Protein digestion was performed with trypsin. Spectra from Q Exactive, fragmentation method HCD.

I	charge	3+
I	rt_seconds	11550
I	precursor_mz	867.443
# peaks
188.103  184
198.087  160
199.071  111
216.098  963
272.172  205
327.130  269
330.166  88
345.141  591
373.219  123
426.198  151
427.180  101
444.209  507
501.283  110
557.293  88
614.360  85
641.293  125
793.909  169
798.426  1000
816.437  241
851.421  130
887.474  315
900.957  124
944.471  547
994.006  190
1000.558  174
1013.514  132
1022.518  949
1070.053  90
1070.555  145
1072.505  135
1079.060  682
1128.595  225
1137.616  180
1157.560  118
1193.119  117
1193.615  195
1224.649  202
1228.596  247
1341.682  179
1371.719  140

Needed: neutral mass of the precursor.
2599.307 Da, which is the difference m/z − 1.00728 multiplied by 3.

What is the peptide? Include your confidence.
NTEVLGVSVDSQFSHLAW(ox)IQTPR
ID confidence: strong
Alternative assignments: none

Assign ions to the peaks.
798.426 is y6-18, 216.098 is b2, 1022.518 is y18(2+), 1079.060 is y19(2+), 345.141 is b3, 944.471 is y16(2+), 444.209 is b4, 887.474 is y7, 327.130 is b3-18, 816.437 is y6, 1128.595 is y20(2+), 272.172 is y2, 1224.649 is y10, 1193.615 is y21(2+) M+1, 994.006 is y17(2+), 188.103 is a2, 1137.616 is y9, 1000.558 is y8, 793.909 is y13(2+), 198.087 is b2-18, 426.198 is b4-18, 1070.555 is y19-17(2+), 1371.719 is y11, 1013.514 is y18-18(2+), 851.421 is y14(2+), 900.957 is y15(2+), 373.219 is y3, 1193.119 is y21(2+), 199.071 is b2-17, 501.283 is y4, 427.180 is b4-17, 1070.053 is y19-18(2+), 330.166 is TEV internal, 557.293 is b5, 614.360 is y5

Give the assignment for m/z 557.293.
The peak at m/z 557.293 belongs to b5, i.e. the first 5 residues (NTEVL), charge 1+.

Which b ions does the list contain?
b2, b3, b4 and b5.

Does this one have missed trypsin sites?
None were missed.